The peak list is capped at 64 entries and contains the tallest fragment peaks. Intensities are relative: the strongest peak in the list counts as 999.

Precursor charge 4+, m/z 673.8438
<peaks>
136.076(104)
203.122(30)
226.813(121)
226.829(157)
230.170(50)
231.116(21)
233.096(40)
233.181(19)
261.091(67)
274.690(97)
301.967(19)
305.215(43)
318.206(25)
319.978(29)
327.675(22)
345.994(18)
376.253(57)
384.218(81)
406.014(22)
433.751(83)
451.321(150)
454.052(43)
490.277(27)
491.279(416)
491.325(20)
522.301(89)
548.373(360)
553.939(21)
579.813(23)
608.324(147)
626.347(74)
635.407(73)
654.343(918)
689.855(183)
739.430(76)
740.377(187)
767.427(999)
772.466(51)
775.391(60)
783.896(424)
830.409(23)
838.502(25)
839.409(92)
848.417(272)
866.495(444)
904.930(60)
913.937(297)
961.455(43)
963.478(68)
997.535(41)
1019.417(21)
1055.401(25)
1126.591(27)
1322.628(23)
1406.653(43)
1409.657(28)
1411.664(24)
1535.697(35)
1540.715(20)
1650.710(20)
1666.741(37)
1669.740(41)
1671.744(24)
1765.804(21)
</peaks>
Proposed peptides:
* [+304.2071]-ADYLVMESTYGDRDHSPK[+304.2071]: almost certain, 99%
Matched intensity: 83% | Cleavages seen: 16 of 17 | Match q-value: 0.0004 | From protein: Predicted exonuclease of the beta-lactamase family (Bd2036, Q6MLH4) | Location: 199-216 | Organism: Bdellovibrio bacteriovorus | Precursor neutral mass: 2691.346 Da | Residues whose order the peaks leave open: R13-D14
Peak annotations: immonium Y at 136.08 | int. VM-CO at 203.12 | int. VM at 231.12 | int. ME-CO at 233.10 | int. ME at 261.09 | y2++ at 274.69 | intact tag at 305.22 | y3++ at 318.21 | b1 at 376.25 | y1 at 451.32 | b2 at 491.28 | y6++ at 522.30 | y2 at 548.37 | y7++ at 579.81 | y8++ at 608.32 | a3 at 626.35 | y3 at 635.41 | b3 at 654.34 | y9++ at 689.86 | a4 at 739.43 | y10++ at 740.38 | b4 at 767.43 | y4 at 772.47 | y11++ at 783.90 | a5 at 838.50 | y12-H2O++ at 839.41 | y12++ at 848.42 | b5 at 866.50 | y13-H2O++ at 904.93 | y13++ at 913.94 | y14++ at 963.48 | b6 at 997.54

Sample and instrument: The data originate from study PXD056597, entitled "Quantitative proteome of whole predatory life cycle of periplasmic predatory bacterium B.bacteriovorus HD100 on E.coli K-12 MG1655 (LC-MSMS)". Sample origin: Bdellovibrio bacteriovorus HD100. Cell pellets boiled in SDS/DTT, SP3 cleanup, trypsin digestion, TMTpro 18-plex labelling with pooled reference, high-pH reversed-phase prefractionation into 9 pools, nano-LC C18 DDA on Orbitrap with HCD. The sample: strain: HD100 and K-12 MG1655; material: cell pellet; genotype: wild type; medium: Ca/HEPES buffer. The protein sample was treated with trypsin for digestion. Acquisition was done on Orbitrap Fusion Lumos.